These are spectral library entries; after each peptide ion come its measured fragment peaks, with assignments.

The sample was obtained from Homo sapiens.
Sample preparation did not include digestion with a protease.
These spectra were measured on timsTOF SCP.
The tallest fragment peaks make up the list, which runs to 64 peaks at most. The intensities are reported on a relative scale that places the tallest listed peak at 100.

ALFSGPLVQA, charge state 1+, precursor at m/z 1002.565
268.172  10, 282.223  13, 298.126  9, 310.216  12 internal PLV, 327.206  35, 339.242  23, 355.202  21 internal SGPL, 367.240  19 internal GPLV,
372.229  10, 373.149  9, 387.204  12, 389.189  13 internal FSGP, 405.216  9 internal LFSG, 408.261  9, 416.148  13, 420.229  11,
438.269  28 internal PLVQ, 452.289  15, 454.267  21, 467.236  10, 475.277  16, 484.254  10, 487.290  19, 495.288  13,
502.271  12, 521.304  18, 525.301  16, 526.992  10, 527.323  70 y5, 528.209  9, 530.265  15, 539.324  14,
545.320  27, 549.336  15, 557.321  18, 573.306  62 b6, 584.342  68 y6, 596.342  15, 601.337  22, 610.300  9,
611.381  15, 616.311  12, 620.371  48, 630.229  11, 638.389  9, 641.375  14, 658.390  50 a7, 668.383  28 b7-H2O,
671.372  24 y7, 686.389  100 b7, 700.286  11, 714.407  28, 729.396  16, 739.441  9, 741.434  9, 757.461  15 a8,
767.456  17 b8-H2O, 785.457  54 b8, 800.431  11 y8-H2O, 805.328  12, 818.460  13, 913.514  12 b9, 984.565  11 precursor-H2O, 1004.572  9
Conf.: 99%

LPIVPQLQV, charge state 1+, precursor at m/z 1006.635
226.124  3, 242.151  1 internal QL, 246.149  1 y2, 310.215  5 internal PIV, 316.162  1, 324.229  9 b3, 339.204  10 internal PQL, 342.202  2,
359.239  3, 391.215  1, 395.305  10 a4, 423.297  9 b4, 438.269  3 internal IVPQ, 450.237  2, 452.286  2, 455.291  3,
467.264  14 internal PQLQ, 469.275  2 y4-H2O, 487.288  2 y4, 498.257  1, 520.353  3 b5, 535.336  1, 538.339  2, 546.342  1,
548.298  1, 550.328  3, 552.348  1, 566.329  5, 567.314  9 y5-NH3, 580.346  2, 584.342  100 y5, 620.413  2 a6,
630.396  2 b6-H2O, 648.409  13 b6, 664.397  1, 677.367  1, 683.409  9 y6, 733.502  6 a7, 747.477  1, 759.442  2,
761.493  11 b7, 790.493  2, 822.426  1, 889.554  2 b8, 890.562  3, 894.537  1, 987.457  2, 988.591  6,
1008.589  3
Conf.: 99%

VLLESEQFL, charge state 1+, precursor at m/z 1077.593
243.136  23, 279.172  15 y2, 298.143  17, 312.158  15 internal LES-H2O, 326.247  62 b3, 327.131  18 internal SEQ-H2O, 328.119  36 internal ESE-H2O, 330.169  24 internal LES,
345.143  77 internal SEQ, 346.129  15 internal ESE, 356.221  37 internal LLE, 389.209  31, 407.234  17 y3, 411.223  36, 425.241  29, 427.292  21 a4,
429.234  47, 439.162  22, 441.198  49, 443.256  16 internal LLES, 445.195  14, 447.190  14, 455.287  86 b4, 456.172  45,
459.213  44 internal LESE, 471.255  15, 474.187  59 internal ESEQ, 476.238  26, 492.213  36 internal SEQF, 524.309  53 b5-H2O, 540.268  29, 542.320  40 b5,
544.299  14, 554.288  33, 557.292  22, 558.215  16, 558.277  44, 571.251  15, 572.295  30, 586.218  24,
587.270  81, 589.270  26, 591.278  17, 604.226  16, 605.292  23 y5-H2O, 621.253  28, 643.367  49 a6, 653.352  67 b6-H2O,
658.333  16, 670.378  17, 671.363  100 b6, 686.339  40, 688.386  62, 689.313  15, 700.349  36, 705.354  23,
716.326  16, 734.335  47 y6-H2O, 753.362  25, 771.440  18 a7, 781.420  25 b7-H2O, 799.425  88 b7, 847.418  19 y7-H2O, 946.493  30 b8
Conf.: 99%

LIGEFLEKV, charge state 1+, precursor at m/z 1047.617
199.179  14 a2, 246.183  14 y2, 255.137  9, 261.162  16, 268.252  9, 277.122  9, 300.158  11 internal IGE, 334.140  15 internal GEF,
341.156  11, 356.219  11, 357.213  17 y3-H2O, 374.243  25, 390.204  29 internal EFL, 395.233  12 b4-H2O, 412.201  10, 413.237  33 b4,
419.228  10, 431.276  21, 441.308  10, 447.227  88 internal IGEF, 452.318  9, 463.187  8, 488.313  63 y4, 493.278  9,
497.262  10, 499.223  9, 514.292  21, 518.297  15 internal FLEK, 526.317  10, 532.310  100 a5, 540.252  9, 542.281  10,
556.281  14, 558.269  19, 560.309  100 b5, 576.267  52, 631.323  11, 635.375  62 y5, 645.394  32 a6, 647.405  12,
661.357  11, 671.339  17, 673.394  56 b6, 688.327  9, 689.347  59, 703.373  9, 715.433  11, 733.390  12,
736.377  9, 764.416  10 y6, 774.436  10 a7, 799.184  10, 800.351  9, 801.497  9, 802.432  38 b7, 821.444  25 y7,
835.473  13, 849.390  11, 930.535  9 b8, 931.538  9 b8 iso1, 1001.593  14, 1019.528  11, 1027.541  10, 1029.608  12 precursor-H2O
Conf.: 99%